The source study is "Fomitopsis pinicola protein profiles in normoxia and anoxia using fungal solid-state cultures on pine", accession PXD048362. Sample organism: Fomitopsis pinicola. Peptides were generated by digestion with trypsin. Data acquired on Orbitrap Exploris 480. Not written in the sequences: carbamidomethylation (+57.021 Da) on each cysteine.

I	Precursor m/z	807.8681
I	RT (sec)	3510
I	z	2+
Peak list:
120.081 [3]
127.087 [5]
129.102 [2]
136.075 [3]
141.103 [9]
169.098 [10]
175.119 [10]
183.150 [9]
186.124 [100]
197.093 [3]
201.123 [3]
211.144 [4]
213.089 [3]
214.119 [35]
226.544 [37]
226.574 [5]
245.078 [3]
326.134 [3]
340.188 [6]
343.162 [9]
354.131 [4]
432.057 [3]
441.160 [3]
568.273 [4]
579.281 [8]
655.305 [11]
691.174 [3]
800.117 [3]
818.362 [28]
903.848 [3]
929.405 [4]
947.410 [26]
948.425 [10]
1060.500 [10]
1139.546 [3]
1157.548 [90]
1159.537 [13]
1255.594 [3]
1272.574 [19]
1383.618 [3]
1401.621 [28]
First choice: NVEDPLEYSYTER (99%)
Formula: C70H103N17O27; Mass error: +0.4 ppm; Explained intensity: 79%; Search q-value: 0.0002; Protein: Ketoreductase domain-containing protein (FOMPIDRAFT_67625, S8G615); Precursor neutral mass: 1613.722 Da; Order taken from the database: N1-V2, Y10-E12
Ions assigned: imm. Y (136.075); y1 (175.119); int. PL-CO (183.150); a2 (186.124); b2-NH3 (197.093); int. PL (211.144); int. DP (213.089); b2 (214.119); int. ED (245.078); b3-NH3 (326.134); int. PLE (340.188); b3 (343.162); b4-NH3 (441.160); y4 (568.273); y9++ (579.281); y5 (655.305); y6 (818.362); y7-H2O (929.405); y7 (947.410); y8 (1060.500); y9-H2O (1139.546); y9 (1157.548); y10 (1272.574); y11-H2O (1383.618); y11 (1401.621)